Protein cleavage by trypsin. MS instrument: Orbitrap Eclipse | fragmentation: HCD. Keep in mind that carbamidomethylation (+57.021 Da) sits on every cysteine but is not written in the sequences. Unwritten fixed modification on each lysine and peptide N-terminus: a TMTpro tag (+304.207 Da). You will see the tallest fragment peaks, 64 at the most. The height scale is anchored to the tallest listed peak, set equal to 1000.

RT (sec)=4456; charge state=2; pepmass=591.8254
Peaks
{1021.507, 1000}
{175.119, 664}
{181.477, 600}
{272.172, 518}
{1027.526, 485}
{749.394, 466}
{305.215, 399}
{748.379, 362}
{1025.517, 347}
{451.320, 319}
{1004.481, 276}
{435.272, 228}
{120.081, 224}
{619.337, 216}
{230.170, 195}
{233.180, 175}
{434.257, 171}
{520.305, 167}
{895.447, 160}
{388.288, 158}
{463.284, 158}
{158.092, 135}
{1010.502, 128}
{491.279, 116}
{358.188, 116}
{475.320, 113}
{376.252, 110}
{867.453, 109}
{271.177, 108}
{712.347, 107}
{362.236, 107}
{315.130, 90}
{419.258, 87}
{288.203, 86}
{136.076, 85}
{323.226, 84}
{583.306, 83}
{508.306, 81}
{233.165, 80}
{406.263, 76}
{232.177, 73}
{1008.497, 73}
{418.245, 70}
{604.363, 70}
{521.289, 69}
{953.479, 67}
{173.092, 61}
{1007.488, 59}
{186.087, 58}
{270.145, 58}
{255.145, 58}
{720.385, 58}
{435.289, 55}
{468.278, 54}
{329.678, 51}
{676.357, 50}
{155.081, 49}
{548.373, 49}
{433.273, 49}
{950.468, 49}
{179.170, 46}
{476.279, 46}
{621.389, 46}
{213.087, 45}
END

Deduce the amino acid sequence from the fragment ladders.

Precursor (2+) at m/z 591.8254: neutral mass 1181.636 Da.

Start at 19.018 (water plus a proton) and follow the y series from the C-terminus:
y1 175.119: +156.101 = R
y2 288.203: +113.084 = L/I
y3 435.272: +147.069 = F
y ion 749.394: +314.122 = a gap, perhaps Q + W
Difference between MH+ and the last y ion: 433.25 = E with the terminal +304.21

b series, reading in from the N-terminus, initial value a proton (1.007):
b1 434.257: +433.250 = E with the terminal +304.21
b2 491.279: +57.022 = G
b3 619.337: +128.058 = Q
b4 748.379: +129.042 = E
b5 895.447: +147.068 = F
Difference between MH+ less water and the last b ion: 269.19 = a gap, perhaps L/I + R

Assigned peptide EGQEFLR, theoretical mass 1181.637 Da. Telling L from I takes more than these masses.

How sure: confident
Peak assignments: 175.119 is y(1) | 288.203 is y(2) | 435.272 is y(3) | 749.394 is y(6) | 434.257 is b(1) | 491.279 is b(2) | 619.337 is b(3) | 748.379 is b(4) | 895.447 is b(5) | 158.092 is y(1)-NH3 | 271.177 is y(2)-NH3 | 418.245 is y(3)-NH3 | 406.263 is a(1) | 463.284 is a(2) | 720.385 is a(4) | 867.453 is a(5) | 315.130 is int(GQE) | 120.081 is imm. F | 305.215 is intact tag